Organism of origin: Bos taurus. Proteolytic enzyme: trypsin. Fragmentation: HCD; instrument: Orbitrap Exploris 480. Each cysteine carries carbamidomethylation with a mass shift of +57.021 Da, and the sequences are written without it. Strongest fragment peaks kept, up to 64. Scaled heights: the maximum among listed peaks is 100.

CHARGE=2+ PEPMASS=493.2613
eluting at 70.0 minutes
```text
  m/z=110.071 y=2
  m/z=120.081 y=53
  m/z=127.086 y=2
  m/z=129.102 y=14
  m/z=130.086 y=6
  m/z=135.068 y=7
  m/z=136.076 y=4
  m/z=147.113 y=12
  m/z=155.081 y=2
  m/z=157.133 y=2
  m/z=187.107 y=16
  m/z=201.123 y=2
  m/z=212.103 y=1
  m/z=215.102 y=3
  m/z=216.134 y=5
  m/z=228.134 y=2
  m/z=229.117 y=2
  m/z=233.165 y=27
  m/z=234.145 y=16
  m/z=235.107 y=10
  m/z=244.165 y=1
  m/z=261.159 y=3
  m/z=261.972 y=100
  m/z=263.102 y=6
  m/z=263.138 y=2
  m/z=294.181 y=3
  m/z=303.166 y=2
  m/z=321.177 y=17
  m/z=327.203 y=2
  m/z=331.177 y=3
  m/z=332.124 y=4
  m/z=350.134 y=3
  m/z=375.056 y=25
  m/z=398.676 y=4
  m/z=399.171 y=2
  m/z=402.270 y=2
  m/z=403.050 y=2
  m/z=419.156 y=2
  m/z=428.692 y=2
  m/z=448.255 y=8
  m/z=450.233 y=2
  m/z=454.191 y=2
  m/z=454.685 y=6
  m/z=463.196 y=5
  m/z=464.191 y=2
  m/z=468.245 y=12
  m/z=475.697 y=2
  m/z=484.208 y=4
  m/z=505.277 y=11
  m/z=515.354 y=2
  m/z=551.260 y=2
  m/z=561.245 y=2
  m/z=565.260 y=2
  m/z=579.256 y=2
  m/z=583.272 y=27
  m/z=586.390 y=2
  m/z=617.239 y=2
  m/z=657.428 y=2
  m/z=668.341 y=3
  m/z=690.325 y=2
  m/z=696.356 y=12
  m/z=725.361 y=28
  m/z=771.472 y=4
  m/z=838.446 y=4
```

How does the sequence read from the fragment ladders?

The uncharged mass of the precursor at m/z 493.2613 (2+) is 984.508 Da.

Take water plus a proton (19.018) as the start and read the y series from the C-terminus:
y1 147.113: +128.095 = K
y2 294.181: +147.068 = F
y4 448.255: +154.074 = a mass that would fit G + P
y5 505.277: +57.022 = G
y6 668.341: +163.064 = Y
y7 725.361: +57.020 = G
y8 838.446: +113.085 = L/I
End of the y ladder to MH+: 147.07 = F

What the steps support is FLGYG[154.074 Da]FK; they leave the rest open. L is written for L/I.

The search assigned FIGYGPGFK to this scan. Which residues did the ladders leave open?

PG accounts for the 154.074 gap (calc. 154.074).
The peptide's calculated mass is 984.507 Da.

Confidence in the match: 99%
Annotated peaks:
mz,ion
120.081,immonium F
129.102,y1-18
130.086,y1-17
136.076,immonium Y
147.113,y1
212.103,internal-GPG
233.165,a2
261.159,b2
294.181,y2
448.255,y4
505.277,y5
668.341,y6
725.361,y7
838.446,y8